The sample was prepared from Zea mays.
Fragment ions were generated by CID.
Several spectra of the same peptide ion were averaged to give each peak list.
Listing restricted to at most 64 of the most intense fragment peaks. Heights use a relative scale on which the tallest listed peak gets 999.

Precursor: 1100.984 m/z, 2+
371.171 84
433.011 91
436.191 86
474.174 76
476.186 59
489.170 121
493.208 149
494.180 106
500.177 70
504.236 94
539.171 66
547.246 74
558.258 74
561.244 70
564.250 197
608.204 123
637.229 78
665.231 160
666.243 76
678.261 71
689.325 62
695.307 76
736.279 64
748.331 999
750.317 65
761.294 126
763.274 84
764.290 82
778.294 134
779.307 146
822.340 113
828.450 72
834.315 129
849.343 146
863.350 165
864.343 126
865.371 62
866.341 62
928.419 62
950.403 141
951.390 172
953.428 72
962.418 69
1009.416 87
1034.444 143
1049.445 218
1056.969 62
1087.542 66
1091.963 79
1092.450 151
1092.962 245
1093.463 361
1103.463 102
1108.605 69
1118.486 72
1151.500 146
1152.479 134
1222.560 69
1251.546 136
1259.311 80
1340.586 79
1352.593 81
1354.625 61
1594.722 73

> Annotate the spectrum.
y3 +TC[Carbamidomethyl]R at 436.191; y4 +G at 493.208; y5 +A at 564.250; y7 +PS at 748.331; y8 +D at 863.350; y9 +V at 962.418; y10 +S at 1049.445; y12 +TT at 1251.546; y13 +T at 1352.593; b5 at 608.204; b6 +G at 665.231; b7 +L at 778.294; b8 +A at 849.343; b9 +T at 950.403; b11 +TT at 1152.479; y4-NH3 at 476.186; b7-NH3 at 761.294; a6 at 637.229; a7 at 750.317; p-H2O++ at 1091.963; p-NH3++ at 1092.450; b6 isotope at 666.243; y8 isotope at 864.343; p-NH3++ isotope at 1092.962; p-NH3++ 2nd isotope at 1093.463

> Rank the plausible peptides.
- AC[Carbamidomethyl]DFNGLATTTSVDPSAGTC[Carbamidomethyl]R: almost certain

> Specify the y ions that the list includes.
y3, y4, y5, y7, y8, y9, y10, y12 and y13.

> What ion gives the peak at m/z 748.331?
m/z 748.331 represents y7, namely the last 7 residues (PSAGTCR), charge 1+.

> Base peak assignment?
m/z 748.331 is labelled y7, which refers to the last 7 residues (PSAGTCR), charge 1+.

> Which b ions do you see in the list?
b5, b6, b7, b8, b9 and b11.